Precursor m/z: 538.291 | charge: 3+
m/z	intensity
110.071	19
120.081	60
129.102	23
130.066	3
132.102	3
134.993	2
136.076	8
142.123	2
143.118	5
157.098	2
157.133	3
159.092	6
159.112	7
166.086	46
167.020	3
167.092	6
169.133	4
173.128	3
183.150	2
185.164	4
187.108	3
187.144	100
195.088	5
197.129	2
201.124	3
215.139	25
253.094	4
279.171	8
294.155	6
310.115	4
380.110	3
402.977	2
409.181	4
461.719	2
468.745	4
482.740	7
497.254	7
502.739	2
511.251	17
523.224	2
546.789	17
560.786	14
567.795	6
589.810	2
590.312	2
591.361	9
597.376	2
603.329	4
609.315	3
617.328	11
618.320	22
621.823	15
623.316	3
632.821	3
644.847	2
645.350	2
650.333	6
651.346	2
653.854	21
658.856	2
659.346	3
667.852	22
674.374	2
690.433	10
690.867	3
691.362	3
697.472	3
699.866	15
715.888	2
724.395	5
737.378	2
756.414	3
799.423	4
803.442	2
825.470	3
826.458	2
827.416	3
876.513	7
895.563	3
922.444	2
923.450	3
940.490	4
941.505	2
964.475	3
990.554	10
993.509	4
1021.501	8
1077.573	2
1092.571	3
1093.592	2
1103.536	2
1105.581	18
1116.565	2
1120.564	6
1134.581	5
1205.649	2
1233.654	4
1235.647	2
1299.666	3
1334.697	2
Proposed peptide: TLVGHDNWVRGVLF
Match probability: 99%
Other contenders: none close
Molecular formula: C75H113N21O19 | Intensity explained: 65% | Source protein: Platelet-activating factor acetylhydrolase IB subunit beta (PAFAH1B1, P43034) | Protein positions: 333-346
Peak assignments: 187.144 a2, 120.081 immonium F, 166.086 y1, 215.139 b2, 129.102 internal VG-CO, 618.320 b11++, 667.852 b12++, 110.071 immonium H, 1105.581 y9, 621.823 y10++, 699.866 y12++, 690.433 y6, 990.554 y8, 591.361 y5, 279.171 y2, 876.513 y7, 159.092 immonium W, 650.333 y11++, 294.155 internal VGH, 167.092 internal GH-CO, 724.395 b13++, 195.088 internal GH, 409.181 internal VGHD, 253.094 internal HD, 310.115 internal GHD, 756.414 y13++, 609.315 b11-H2O++, 691.362 y12-NH3++, 1299.666 y11, 690.867 y12-H2O++, 623.316 b6, 659.346 b12-NH3++, 590.312 b10++ isotope, 157.098 internal VG, 715.888 b13-NH3++, 589.810 b10++, 1334.697 b12, 197.129 b2-H2O, 658.856 b12-H2O++

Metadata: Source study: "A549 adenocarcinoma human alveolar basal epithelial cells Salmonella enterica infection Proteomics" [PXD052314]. Organisms in this study: Escherichia coli and Homo sapiens. Sample details: strain: A549; material: cells. The experiment did not involve protease digestion of the sample. The mass spectrometer used was Orbitrap Exploris 480, with HCD as the fragmentation method.